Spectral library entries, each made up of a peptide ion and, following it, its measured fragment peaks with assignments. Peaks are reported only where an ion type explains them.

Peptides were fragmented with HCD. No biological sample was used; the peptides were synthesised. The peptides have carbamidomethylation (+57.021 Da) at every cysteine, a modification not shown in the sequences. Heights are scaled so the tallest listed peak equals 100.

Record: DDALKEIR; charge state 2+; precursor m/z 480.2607
(545.340; 100.00) y4
(231.061; 72.90) b2
(288.203; 66.06) y2
(658.424; 46.70) y5
(417.245; 43.87) y3
(302.098; 40.36) b3
(175.119; 26.22) y1
(729.461; 24.18) y6
(203.066; 22.33) a2
(365.234; 15.25) y6 2+
(157.133; 13.40) internal AL-CO
(329.716; 12.32) y5 2+
(274.103; 10.35) a3
(422.748; 10.19) y7 2+
(273.173; 9.72) y4 2+
(528.314; 9.24) y4-NH3
(264.660; 6.98) y4-NH3 2+
(159.076; 6.09) internal DA-CO
(399.232; 5.44) y3-H2O
(242.186; 4.94) internal LK
(158.092; 4.87) y1-NH3
(641.399; 4.64) y5-NH3
(371.229; 3.93) internal LKE
(271.176; 3.92) y2-NH3
(187.071; 3.80) internal DA
(672.319; 3.38) b6
(240.133; 2.99) internal KE-H2O
(185.129; 2.75) internal AL
(442.267; 2.69) internal ALKE
(712.434; 2.54) y6-NH3
(284.087; 2.51) b3-H2O
(844.489; 2.44) y7
(471.755; 2.38) p-H2O 2+ isotope
(471.256; 2.36) p-H2O 2+
(400.218; 2.20) y3-NH3
(415.180; 1.73) b4
(112.087; 1.65) R-NH3 immonium
(413.742; 1.57) y7-H2O 2+
(414.237; 1.46) y7-NH3 2+
(215.139; 1.39) internal EI-CO
(353.219; 1.34) internal LKE-H2O
(243.135; 1.22) internal EI
(258.144; 1.13) internal KE
(527.333; 1.08) y4-H2O
Match probability: 0.99

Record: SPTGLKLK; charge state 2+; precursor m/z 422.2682
(129.102; 100.00) y1-H2O
(659.444; 88.09) y6
(157.097; 60.84) a2
(378.752; 58.35) y7 2+
(558.398; 51.61) y5
(185.092; 35.67) b2
(147.113; 27.00) y1
(321.222; 23.94) y6-H2O 2+
(130.086; 18.97) y1-NH3
(412.292; 15.00) internal GLKL
(388.292; 14.34) y3
(260.197; 13.39) y2
(369.747; 13.05) y7-H2O 2+
(669.430; 11.42) a7
(242.186; 10.32) y2-H2O
(400.257; 9.76) internal TGLK
(171.113; 9.26) internal GL
(330.227; 8.82) y6 2+
(501.375; 8.60) y4
(199.108; 8.36) internal PT
(756.497; 7.39) y7
(428.250; 6.98) a5
(370.242; 6.29) y7-NH3 2+
(286.141; 4.86) b3
(268.129; 4.57) b3-H2O
(369.213; 4.50) internal PTGL
(299.208; 4.49) internal GLK
(697.424; 4.46) b7
(456.245; 4.35) b5
Match probability: 0.99